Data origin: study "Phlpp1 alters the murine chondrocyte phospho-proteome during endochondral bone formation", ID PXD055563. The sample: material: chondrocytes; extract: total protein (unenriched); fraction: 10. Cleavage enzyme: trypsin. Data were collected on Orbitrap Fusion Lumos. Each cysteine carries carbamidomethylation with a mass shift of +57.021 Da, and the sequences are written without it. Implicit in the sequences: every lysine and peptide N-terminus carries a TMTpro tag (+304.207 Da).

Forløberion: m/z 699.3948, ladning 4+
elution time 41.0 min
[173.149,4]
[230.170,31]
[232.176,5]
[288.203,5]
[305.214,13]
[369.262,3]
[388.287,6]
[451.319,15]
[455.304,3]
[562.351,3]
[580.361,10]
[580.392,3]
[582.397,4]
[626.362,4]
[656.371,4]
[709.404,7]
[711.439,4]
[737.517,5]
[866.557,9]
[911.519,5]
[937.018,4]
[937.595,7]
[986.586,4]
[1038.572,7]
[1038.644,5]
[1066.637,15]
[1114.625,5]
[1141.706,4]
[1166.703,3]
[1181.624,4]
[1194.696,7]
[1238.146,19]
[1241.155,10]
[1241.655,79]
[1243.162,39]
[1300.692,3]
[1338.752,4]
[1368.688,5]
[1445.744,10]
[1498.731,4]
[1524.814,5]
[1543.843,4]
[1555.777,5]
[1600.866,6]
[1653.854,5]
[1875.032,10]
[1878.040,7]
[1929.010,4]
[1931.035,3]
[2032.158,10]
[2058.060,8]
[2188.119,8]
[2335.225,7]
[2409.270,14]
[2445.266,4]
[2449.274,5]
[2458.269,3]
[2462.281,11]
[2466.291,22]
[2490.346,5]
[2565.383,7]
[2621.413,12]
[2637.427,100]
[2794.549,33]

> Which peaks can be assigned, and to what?
y1 451.32, y2 580.36, y3 709.40, y4 1141.71, y8 1543.84, y9 1600.87, y12 1929.01, y13 2058.06, b1 737.52, b1^2 369.26, b2 866.56, b3 937.60, b4 1066.64, b5 1194.70, b6^2 626.36, b7 1338.75, b9 1524.81, b10 1653.85, y2-18 562.35, a4 1038.64, a5 1166.70, precursor 2794.55, tag ion 305.21

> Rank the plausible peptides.
1. KEAEQGSGEEKEEK, probability 99%

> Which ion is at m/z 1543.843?
The ion observed at m/z 1543.843 is y8. It represents the last 8 residues (SGEEKEEK), charge 1+.

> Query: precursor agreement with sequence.
That is an error of -0.1 ppm, since the calculated m/z is 699.3948.

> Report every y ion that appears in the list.
y1, y2, y3, y4, y8, y9, y12 and y13.

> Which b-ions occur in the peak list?
b1, b2, b3, b4, b5, b6, b7, b9 and b10.